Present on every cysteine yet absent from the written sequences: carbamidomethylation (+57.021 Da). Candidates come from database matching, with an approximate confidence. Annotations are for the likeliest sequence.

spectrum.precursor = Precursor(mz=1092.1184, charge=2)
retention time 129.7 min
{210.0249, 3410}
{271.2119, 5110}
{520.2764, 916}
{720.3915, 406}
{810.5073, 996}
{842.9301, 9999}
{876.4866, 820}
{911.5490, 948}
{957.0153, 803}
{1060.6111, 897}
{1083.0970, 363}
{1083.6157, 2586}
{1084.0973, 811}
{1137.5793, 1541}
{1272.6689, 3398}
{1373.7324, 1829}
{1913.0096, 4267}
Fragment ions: 520.2764 y(5), 720.3915 y(7), 810.5073 b(7), 876.4866 y(9), 911.5490 b(8), 1060.6111 y(11), 1083.0970 precursor-H2O++, 1083.6157 precursor-NH3++, 1272.6689 y(13), 1373.7324 y(14)
Top candidate: KKPLETLTPDALGVSLASTNK
Match confidence: 90%
Alternatives: none in contention
Mods: none
Molecular formula: C96H167N25O32
Monoisotopic mass: 2182.2209 Da
Mass error: +0.6 ppm
Intensity explained: 34%
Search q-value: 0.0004
Organism: Pseudomonas putida
Precursor neutral mass: 2182.222 Da
Residues the ladder does not order: K1-L7, P9-D10, A11-L12, G13-V14, S15-L16, A17-K21

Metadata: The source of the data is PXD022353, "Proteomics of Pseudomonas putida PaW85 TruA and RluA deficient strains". The sample originates from Pseudomonas putida KT2440. Conditions of this sample: strain: PaW85 (KT2440 isogenic); material: whole cells; genotype: truA deletion; medium: M9 glucose + casamino acids; time: mid-log phase. The sample was digested using trypsin. Instrument of acquisition: LTQ Orbitrap XL.